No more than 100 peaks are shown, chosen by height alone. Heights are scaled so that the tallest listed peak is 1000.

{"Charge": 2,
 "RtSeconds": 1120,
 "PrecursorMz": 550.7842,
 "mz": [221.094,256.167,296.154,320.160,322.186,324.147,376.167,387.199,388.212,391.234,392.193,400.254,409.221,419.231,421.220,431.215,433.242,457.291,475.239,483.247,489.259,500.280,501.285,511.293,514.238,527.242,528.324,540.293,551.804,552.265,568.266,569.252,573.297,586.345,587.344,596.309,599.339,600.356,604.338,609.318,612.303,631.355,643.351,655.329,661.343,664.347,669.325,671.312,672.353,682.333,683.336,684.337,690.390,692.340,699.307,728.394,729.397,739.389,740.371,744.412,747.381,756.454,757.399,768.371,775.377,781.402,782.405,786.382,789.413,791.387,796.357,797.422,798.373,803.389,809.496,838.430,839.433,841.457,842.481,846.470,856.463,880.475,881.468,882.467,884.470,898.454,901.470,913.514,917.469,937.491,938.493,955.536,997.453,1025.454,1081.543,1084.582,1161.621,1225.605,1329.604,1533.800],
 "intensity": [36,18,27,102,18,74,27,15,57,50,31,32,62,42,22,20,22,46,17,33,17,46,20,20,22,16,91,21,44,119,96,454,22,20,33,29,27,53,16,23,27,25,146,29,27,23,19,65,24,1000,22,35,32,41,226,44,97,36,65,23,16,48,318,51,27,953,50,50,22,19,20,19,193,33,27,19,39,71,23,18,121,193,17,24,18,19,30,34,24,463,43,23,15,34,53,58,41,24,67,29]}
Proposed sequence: YGVVIC[Carbamidomethyl]SFR
Estimated confidence: firm
Other candidates: n/a
Chemical formula: C50H77N13O13S
Intensity explained: 49%
Bond coverage: 7 of 8
Order not shown by the fragments: F8-R9
Explained peaks: 322.186 -> y2 | 409.221 -> y3 | 569.252 -> y4 | 682.333 -> y5 | 781.402 -> y6 | 880.475 -> y7 | 937.491 -> y8 | 221.094 -> b2 | 320.160 -> b3 | 419.231 -> b4 | 692.340 -> b6 | 392.193 -> y3-NH3 | 391.234 -> a4 | 664.347 -> a6 | 256.167 -> internal GVV | 683.336 -> y5 isotope | 782.405 -> y6 isotope | 938.493 -> y8 isotope
Likely interfering peptide: VSALEVLPDR [z=2] - 387.199 -> y3 | 500.280 -> y4 | 599.339 -> b6 | 728.394 -> y6

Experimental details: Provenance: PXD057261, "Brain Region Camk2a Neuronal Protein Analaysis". The sample material stems from Mus musculus. Camk2a+ excitatory neurons in mice were labelled in vivo with a cell-type-specific BONCAT tool (mutant PheRS expressed under Camk2a-Cre), brain regions were dissected, and labelled nascent proteins were enriched and analysed by LC-MS. These runs compare cortex from a BONCAT transgenic mouse with a wild-type background control to identify labelled neuronal proteins. Sample details: extract: BONCAT-labelled protein enrichment (DBCO beads). Proteins were proteolysed with trypsin. The instrument in this experiment was timsTOF Pro.